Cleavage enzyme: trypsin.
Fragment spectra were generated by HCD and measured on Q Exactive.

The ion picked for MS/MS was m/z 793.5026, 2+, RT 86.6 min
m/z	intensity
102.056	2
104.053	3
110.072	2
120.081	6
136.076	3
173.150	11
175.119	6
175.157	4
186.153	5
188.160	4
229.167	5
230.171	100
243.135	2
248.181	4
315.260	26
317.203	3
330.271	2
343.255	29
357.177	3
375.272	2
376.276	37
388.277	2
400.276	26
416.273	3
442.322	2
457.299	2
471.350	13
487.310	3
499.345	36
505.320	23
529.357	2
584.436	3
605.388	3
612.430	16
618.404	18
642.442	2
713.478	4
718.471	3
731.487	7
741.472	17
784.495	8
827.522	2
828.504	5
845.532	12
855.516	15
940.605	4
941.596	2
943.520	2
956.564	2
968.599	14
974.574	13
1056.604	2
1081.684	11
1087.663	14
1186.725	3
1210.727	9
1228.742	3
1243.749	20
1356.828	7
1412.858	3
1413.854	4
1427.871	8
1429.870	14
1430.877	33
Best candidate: [TMT6plex]-IGVIENLLEK[TMT6plex] (confident, 99%)
Modifications: a TMT 6/10/11-plex tag on the N-terminus and a TMT 6/10/11-plex tag on K10; Calculated monoisotopic mass: 1584.9856 Da; Cleavages seen: 9 of 9; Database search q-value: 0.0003; Observed mass: 1584.991 Da; Order not shown by the fragments: none
What each peak is:
102.056	2	Imm-E
104.053	3	?
110.072	2	?
120.081	6	?
136.076	3	?
173.150	11	?
175.119	6	?
175.157	4	?
186.153	5	?
188.160	4	?
229.167	5	?
230.171	100	intact tag
243.135	2	int IE
248.181	4	?
315.260	26	a1
317.203	3	?
330.271	2	?
343.255	29	b1
357.177	3	int IEN
375.272	2	?
376.276	37	y1
388.277	2	?
400.276	26	b2
416.273	3	?
442.322	2	?
457.299	2	?
471.350	13	a3
487.310	3	y2-H2O
499.345	36	b3
505.320	23	y2
529.357	2	?
584.436	3	a4
605.388	3	?
612.430	16	b4
618.404	18	y3
642.442	2	?
713.478	4	y4-H2O
718.471	3	?
731.487	7	y4
741.472	17	b5
784.495	8	p-H2O++
827.522	2	y5-H2O
828.504	5	y5-NH3
845.532	12	y5
855.516	15	b6
940.605	4	a7
941.596	2	?
943.520	2	?
956.564	2	y6-H2O
968.599	14	b7
974.574	13	y6
1056.604	2	?
1081.684	11	b8
1087.663	14	y7
1186.725	3	y8
1210.727	9	b9
1228.742	3	?
1243.749	20	y9
1356.828	7	?
1412.858	3	?
1413.854	4	?
1427.871	8	?
1429.870	14	?
1430.877	33	?
Apparently also in the isolation window: [TMT6plex]-SVLIGEILEQVR/2 at m/z 792.98, with y1 175.12, b2 416.27, b3 529.36, b4 642.44, y8 943.52, y9 1056.60